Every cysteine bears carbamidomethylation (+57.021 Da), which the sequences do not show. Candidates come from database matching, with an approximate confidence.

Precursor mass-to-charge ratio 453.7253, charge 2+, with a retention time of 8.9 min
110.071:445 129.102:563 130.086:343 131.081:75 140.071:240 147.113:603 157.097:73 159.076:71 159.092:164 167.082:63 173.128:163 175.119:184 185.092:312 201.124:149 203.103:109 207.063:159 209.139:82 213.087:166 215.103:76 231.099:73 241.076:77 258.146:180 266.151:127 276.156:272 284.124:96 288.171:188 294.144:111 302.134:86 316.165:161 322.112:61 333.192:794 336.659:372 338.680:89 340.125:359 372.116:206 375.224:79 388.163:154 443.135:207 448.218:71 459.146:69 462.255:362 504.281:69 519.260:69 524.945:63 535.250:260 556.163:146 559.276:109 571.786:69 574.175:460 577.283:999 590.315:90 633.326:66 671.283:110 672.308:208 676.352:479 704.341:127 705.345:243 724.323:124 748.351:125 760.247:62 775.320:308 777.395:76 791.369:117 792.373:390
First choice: ETVDSVEK
How sure: 99%
Other contenders: none
Formula: C37H63N9O17; Calculated monoisotopic mass: 905.4342 Da; Bonds covered: 7 of 7; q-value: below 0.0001; Species: Mus musculus; Neutral mass: 905.436 Da
Assignments: y5 (577.283) | y1 (147.113) | y1-H2O (129.102) | y6 (676.352) | y4 (462.255) | y1-NH3 (130.086) | y2 (276.156) | y2-H2O (258.146) | b2-H2O (213.087) | a2 (203.103) | y5-H2O (559.276) | internal VDS-H2O (284.124) | y6++ (338.680) | internal VDS (302.134) | y3 (375.224) | y7 (777.395) | b2 (231.099)

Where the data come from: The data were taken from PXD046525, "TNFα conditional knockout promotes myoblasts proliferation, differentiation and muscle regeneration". Species of origin: Mus musculus. Sample conditions: material: primary myoblasts; genotype: floxed control (Tnf flox); time: 2 days differentiation; extract: nuclear protein fraction. Digestion of the proteins employed trypsin. Instrument: Orbitrap Exploris 480, HCD.